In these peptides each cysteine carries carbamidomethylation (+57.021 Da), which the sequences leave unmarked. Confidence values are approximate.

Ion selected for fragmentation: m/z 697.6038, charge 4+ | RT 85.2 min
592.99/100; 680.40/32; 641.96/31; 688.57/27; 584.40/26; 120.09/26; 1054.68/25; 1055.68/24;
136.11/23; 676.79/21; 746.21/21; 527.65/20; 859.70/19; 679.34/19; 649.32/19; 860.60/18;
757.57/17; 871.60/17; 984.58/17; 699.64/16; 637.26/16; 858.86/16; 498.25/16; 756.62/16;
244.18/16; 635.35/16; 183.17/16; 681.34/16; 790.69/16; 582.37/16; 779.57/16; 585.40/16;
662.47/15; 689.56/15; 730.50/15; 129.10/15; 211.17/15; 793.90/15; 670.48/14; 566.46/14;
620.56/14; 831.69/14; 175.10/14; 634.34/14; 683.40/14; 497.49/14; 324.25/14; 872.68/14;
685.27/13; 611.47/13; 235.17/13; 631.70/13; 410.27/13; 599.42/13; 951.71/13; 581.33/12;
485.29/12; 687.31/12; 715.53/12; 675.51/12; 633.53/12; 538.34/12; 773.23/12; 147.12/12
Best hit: AGPAYM(+15.99)DFDAAGNPILIPVKPEDLEK (prob. 0.90)
Modified residues: oxidation on M6
Chemical formula: C126H195N29O40S
Monoisotopic mass: 2786.3837 Da
Intensity explained: 13%
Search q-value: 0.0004
Protein: Uncharacterized protein (TGME49_293360, A0A125YR47)
Protein's organism: Toxoplasma gondii
Residues the ladder does not order: A1-D9, A10-N13, P14-I17, P18-K20, E22-E25
Annotated peaks:
- 147.12: y(1)
- 633.53: y(5)
- 730.50: y(6)
- 1054.68: y(9)
- 746.21: y(13)²⁺
- 984.58: b(9)
- 120.09: F immonium
- 136.11: Y immonium

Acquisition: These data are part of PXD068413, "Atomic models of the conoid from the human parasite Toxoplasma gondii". Organism(s): Toxoplasma gondii. Enzyme used for proteolysis: trypsin. Data acquired on Orbitrap Eclipse. Fragments were measured at unit resolution, so match them within 0.5 m/z.